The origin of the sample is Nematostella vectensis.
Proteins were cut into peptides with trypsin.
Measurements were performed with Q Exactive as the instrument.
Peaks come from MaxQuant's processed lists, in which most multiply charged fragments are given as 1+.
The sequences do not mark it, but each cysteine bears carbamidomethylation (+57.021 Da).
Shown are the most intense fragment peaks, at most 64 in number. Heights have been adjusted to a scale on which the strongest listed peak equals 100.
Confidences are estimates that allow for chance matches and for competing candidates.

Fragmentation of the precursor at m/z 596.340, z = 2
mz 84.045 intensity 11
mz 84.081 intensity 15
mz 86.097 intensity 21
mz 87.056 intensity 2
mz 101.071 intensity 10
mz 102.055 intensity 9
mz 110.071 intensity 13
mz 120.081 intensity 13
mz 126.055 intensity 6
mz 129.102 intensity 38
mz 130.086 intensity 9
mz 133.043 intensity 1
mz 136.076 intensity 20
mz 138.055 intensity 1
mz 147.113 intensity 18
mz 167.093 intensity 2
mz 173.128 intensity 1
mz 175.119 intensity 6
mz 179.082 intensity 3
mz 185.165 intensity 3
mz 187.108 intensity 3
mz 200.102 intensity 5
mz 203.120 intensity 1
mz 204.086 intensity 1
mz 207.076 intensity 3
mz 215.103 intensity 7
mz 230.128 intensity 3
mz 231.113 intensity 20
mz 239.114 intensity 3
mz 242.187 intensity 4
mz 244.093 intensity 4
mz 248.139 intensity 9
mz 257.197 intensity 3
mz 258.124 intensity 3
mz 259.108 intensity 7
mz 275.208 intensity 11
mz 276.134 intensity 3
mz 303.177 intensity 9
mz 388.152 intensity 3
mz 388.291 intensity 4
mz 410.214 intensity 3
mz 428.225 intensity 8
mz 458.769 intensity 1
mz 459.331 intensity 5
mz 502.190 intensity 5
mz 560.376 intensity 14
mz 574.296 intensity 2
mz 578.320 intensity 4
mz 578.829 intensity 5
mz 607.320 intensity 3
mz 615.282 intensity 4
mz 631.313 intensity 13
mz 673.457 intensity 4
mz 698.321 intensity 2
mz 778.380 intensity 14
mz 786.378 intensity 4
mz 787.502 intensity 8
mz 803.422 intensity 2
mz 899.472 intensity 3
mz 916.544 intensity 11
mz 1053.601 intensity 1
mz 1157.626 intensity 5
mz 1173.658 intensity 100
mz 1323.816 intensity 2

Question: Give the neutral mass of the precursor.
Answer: In daltons, 1190.665, from (m/z − 1.00728) × 2.

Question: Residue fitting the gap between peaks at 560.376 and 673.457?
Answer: A difference of 113.081 is observed; it matches leucine or isoleucine (L/I), residue mass 113.084.

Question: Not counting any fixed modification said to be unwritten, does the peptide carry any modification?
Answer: No, none to report.

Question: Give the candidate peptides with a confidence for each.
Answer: QFENLTALKK
Probability: 0.99
Not ruled out: none

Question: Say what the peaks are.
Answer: imm(E-H2O) at 84.045, imm(K-NH3) at 84.081, imm(L/I) at 86.097, imm(N) at 87.056, a1 at 101.071, imm(E) at 102.055, imm(F) at 120.081, y1-H2O at 129.102, y1-NH3 at 130.086, y1 at 147.113, a2 at 248.139, y2-H2O at 257.197, b2-H2O at 258.124, b2-NH3 at 259.108, y2 at 275.208, b2 at 276.134, b3-NH3 at 388.152, y3 at 388.291, y4 at 459.331, b4-NH3 at 502.190, y5 at 560.376, b5-NH3 at 615.282, y6 at 673.457, b7-H2O at 786.378, y7 at 787.502, b8-H2O at 899.472, y8 at 916.544

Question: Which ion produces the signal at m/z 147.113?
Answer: The ion at m/z 147.113 is y1, corresponding to the last residue (K), charge 1+.

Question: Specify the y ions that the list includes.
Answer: y1, y2, y3, y4, y5, y6, y7 and y8.

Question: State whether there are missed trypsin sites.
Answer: Total missed: 1 (after K9).